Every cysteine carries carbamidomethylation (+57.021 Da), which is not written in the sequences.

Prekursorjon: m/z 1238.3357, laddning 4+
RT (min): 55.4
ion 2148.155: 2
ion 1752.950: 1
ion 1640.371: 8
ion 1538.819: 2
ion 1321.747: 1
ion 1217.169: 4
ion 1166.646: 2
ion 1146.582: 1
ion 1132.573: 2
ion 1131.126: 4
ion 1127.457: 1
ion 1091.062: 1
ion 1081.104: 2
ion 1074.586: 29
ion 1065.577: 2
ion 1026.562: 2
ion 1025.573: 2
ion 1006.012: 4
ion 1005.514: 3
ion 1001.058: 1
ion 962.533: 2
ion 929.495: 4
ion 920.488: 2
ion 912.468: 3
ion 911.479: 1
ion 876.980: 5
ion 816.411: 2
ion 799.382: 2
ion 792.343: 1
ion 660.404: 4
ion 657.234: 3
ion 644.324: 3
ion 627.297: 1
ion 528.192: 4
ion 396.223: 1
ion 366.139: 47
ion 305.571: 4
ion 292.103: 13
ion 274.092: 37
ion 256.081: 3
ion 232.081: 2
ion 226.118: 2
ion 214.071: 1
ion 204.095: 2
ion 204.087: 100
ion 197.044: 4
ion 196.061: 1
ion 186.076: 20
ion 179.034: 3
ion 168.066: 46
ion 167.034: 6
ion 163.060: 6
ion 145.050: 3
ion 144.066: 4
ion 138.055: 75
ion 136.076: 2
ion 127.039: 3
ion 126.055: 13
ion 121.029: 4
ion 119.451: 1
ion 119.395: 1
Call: ISDTN(HexNAc3Hex6NeuAc1)ITAIPQGLPTSLTEVHLDGNKITK via the M+1 peak (confidence 90%)
PTMs: an N-glycan of composition HexNAc3Hex6NeuAc1 on N5; Elemental formula: C205H342N40O99; Share of listed intensity explained: 84%; Protein: Decorin (Dcn, P28654); Taxon: Mus musculus; Residues whose order the peaks leave open: I1-I6, P10-L13, P14-V20, H21-D23, G24-K29
Fragment ions: 138.055 oxonium HexNAc fragment | 144.066 oxonium HexNAc fragment | 168.066 oxonium HexNAc-2H2O | 186.076 oxonium HexNAc-H2O | 204.087 oxonium HexNAc | 226.118 int. PQ | 274.092 oxonium NeuAc-H2O | 292.103 oxonium NeuAc | 366.139 oxonium HexHexNAc | 396.223 int. IPQG | 528.192 oxonium Hex2HexNAc | 627.297 b6-NH3 | 644.324 b6 | 657.234 oxonium HexHexNAcNeuAc | 660.404 y6 | 799.382 b8-NH3 | 816.411 b8 | 876.980 y16^2+ | 911.479 b9-H2O | 912.468 b9-NH3 | 929.495 b9 | 1025.573 y9 | 1065.577 y20-H2O^2+ | 1074.586 y20^2+ | 1131.126 y21^2+ | 1166.646 y22^2+ | 1217.169 y23^2+ | 1538.819 Y0^2+ | 1640.371 Y1^2+ | 1752.950 y16 | 2148.155 y20

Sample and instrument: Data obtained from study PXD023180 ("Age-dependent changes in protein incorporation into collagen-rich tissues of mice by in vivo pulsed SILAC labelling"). In terms of species, the sample is from Mus musculus. Sample details: treatment: pulsed SILAC heavy lysine diet. The protease used was trypsin. The fragmentation method was HCD.